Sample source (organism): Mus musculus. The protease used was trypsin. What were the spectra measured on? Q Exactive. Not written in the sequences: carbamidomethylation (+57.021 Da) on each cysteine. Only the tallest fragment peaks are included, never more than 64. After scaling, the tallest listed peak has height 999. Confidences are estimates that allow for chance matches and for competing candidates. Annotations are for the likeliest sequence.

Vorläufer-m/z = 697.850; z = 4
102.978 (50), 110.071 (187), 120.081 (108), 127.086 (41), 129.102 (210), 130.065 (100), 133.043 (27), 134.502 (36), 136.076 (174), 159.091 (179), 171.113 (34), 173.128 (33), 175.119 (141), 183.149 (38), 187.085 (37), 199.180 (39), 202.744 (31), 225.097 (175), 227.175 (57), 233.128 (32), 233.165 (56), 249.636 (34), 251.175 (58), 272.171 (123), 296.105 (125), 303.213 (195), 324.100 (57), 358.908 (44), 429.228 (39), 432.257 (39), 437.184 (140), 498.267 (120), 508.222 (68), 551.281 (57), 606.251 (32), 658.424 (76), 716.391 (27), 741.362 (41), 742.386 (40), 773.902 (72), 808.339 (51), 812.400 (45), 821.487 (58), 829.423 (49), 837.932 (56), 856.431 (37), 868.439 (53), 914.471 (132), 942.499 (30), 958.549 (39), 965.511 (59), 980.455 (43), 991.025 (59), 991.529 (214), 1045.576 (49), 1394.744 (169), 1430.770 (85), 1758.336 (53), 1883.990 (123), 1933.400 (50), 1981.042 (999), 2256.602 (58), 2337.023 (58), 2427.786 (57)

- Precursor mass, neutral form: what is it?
  2787.371 Da = 4 × (m/z − 1.00728).

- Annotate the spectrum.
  {"175.119": "y1", "303.213": "y2", "432.257": "y3", "658.424": "y5", "821.487": "y6", "958.549": "y7", "1045.576": "y8", "1430.770": "y13", "1883.990": "y17", "942.499": "y17^2", "1981.042": "y18", "991.025": "y18^2", "324.100": "b2", "437.184": "b3", "508.222": "b4", "808.339": "b6", "133.043": "a1", "296.105": "a2", "199.180": "internal-II-28", "225.097": "internal-SH", "227.175": "internal-II", "551.281": "internal-PPLQD", "110.071": "imm(H)", "136.076": "imm(Y)", "159.091": "imm(W)"}

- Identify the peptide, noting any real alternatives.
  CYLAWNPPLQDGGASISHYIIEKR
Confidence in the match: 99%

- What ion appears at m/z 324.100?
  The signal at m/z 324.100 is annotated b2: the first 2 residues (CY), charge 1+.

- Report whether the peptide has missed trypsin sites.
  Cleavage did not occur after K23; the total is 1.